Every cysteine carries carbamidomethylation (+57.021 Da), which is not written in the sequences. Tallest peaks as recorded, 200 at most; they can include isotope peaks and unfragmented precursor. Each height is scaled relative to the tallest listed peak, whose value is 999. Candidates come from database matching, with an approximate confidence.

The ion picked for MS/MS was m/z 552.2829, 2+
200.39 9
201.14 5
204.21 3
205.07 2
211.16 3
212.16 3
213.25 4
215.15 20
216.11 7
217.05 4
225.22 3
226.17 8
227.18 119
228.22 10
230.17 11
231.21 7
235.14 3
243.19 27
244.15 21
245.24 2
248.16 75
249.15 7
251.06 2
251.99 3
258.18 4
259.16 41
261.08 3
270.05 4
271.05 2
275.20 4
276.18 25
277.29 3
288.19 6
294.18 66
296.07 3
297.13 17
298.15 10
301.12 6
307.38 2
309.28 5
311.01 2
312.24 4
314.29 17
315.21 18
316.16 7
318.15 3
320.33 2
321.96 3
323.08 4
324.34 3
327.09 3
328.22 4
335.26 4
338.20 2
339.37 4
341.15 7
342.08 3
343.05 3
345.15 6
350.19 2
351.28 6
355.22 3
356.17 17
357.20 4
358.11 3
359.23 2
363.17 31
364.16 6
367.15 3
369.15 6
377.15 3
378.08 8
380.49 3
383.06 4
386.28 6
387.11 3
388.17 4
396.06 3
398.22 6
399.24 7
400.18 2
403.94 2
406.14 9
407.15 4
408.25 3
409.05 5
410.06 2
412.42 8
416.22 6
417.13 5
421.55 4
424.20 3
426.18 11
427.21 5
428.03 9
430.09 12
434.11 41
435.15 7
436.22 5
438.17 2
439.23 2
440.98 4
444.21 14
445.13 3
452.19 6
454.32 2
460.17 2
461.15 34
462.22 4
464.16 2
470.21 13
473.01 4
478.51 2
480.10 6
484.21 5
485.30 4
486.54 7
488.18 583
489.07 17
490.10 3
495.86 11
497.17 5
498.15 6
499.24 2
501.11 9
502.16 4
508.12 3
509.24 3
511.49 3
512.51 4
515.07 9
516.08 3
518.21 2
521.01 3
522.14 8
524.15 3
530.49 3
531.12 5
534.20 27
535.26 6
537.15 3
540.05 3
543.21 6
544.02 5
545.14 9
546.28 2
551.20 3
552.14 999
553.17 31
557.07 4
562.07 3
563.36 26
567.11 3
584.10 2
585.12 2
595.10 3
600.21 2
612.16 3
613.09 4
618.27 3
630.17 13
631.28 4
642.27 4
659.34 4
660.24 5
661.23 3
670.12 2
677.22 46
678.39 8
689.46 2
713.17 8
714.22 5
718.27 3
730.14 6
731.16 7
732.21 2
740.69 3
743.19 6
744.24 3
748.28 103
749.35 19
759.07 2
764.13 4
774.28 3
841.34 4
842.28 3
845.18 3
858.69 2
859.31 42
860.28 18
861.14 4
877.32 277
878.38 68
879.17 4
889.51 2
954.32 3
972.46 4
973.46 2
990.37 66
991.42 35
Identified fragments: 877.32 is y8 | 227.18 is b2 | 748.28 is y7 | 248.16 is y2 | 878.38 is y8 M+1 | 990.37 is y9 | 677.22 is y6 | 859.31 is y8-H2O | 434.11 is y4 | 991.42 is y9 M+1 | 363.17 is y3 | 749.35 is y7 M+1 | 860.28 is y8-H2O M+1 | 356.17 is b3 | 678.39 is y6 M+1 | 435.15 is y4 M+1 | 364.16 is y3 M+1 | 357.20 is b3 M+1
Leading candidate: ILEANEADTK - 0.99
Monoisotopic mass: 1102.5506 Da
Precursor error: +0.6 ppm
Intensity explained: 27%
Bonds covered: 7 of 9
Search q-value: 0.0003
Source protein: Probable nitronate monooxygenase (yrpB, O05413)
Measured neutral mass: 1102.551 Da

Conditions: The sample is from Bacillus subtilis subsp. subtilis NCIB 3610 = ATCC 6051 = DSM 10. Conditions of this sample: strain: NCIB 3610; material: pellicle biofilm cells; time: 28 h. The peptides come from proteins digested with trypsin. Fragmentation type: HCD. The fragment scans are low resolution (about ±0.5 m/z).